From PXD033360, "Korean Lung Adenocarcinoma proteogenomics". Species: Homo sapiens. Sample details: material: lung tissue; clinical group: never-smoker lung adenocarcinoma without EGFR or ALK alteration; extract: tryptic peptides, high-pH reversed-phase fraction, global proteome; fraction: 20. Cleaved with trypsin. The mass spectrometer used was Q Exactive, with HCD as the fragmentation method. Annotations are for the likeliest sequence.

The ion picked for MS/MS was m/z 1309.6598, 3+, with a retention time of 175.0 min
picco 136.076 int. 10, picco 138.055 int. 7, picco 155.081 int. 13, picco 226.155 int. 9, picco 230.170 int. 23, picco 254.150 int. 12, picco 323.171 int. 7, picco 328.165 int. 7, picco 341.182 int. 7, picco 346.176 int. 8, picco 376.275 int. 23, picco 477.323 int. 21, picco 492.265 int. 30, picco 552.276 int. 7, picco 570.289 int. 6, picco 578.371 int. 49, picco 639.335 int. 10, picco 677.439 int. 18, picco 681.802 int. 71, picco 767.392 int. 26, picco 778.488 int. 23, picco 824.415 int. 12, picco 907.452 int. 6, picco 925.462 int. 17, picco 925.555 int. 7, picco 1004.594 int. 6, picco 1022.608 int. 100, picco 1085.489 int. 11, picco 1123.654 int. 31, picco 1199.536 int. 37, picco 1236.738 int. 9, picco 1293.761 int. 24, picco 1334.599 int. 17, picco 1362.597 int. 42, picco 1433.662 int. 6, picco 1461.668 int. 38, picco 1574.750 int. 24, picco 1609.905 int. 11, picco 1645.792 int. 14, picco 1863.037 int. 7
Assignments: 376.275 [y1], 477.323 [y2], 578.371 [y3], 677.439 [y4], 778.488 [y5], 925.555 [y6], 1022.608 [y7], 1123.654 [y8], 1236.738 [y9], 1293.761 [y10], 1609.905 [y13], 1863.037 [y16], 492.265 [b2], 639.335 [b3], 767.392 [b4], 824.415 [b5], 925.462 [b6], 1085.489 [b7], 1199.536 [b8], 1362.597 [b9], 1461.668 [b10], 1574.750 [b11], 1645.792 [b12], 1004.594 [y7-H2O], 907.452 [b6-H2O], 1334.599 [a9], 155.081 [int(PG)], 254.150 [int(PGV)], 328.165 [int(TPF-H2O)], 341.182 [int(PGVS)], 346.176 [int(TPF)], 570.289 [int(PGVSTQ)], 136.076 [imm(Y)], 230.170 [tag ion]
Sequence: [TMT6plex]-FDFQGTC[Carbamidomethyl]NYVLATTGC[Carbamidomethyl]PGVSTQGLTPFTVTTK[TMT6plex], high
PTMs: a TMT 6/10/11-plex tag on the N-terminus, carbamidomethylation on C7, carbamidomethylation on C16 and a TMT 6/10/11-plex tag on K32 | Elemental formula: C169[13C]8H274N40[15N]2O54S2 | Calculated mass: 3925.9636 Da | Mass error: -1.5 ppm | Intensity explained: 87% | Backbone bonds with an ion: 23 of 31 | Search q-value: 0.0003 | Source protein: IgGFc-binding protein (FCGBP, Q9Y6R7) | Precursor neutral mass: 3925.958 Da | Stretches of unproven order: F1-D2, T13-C16, P17-V19, S20-Q22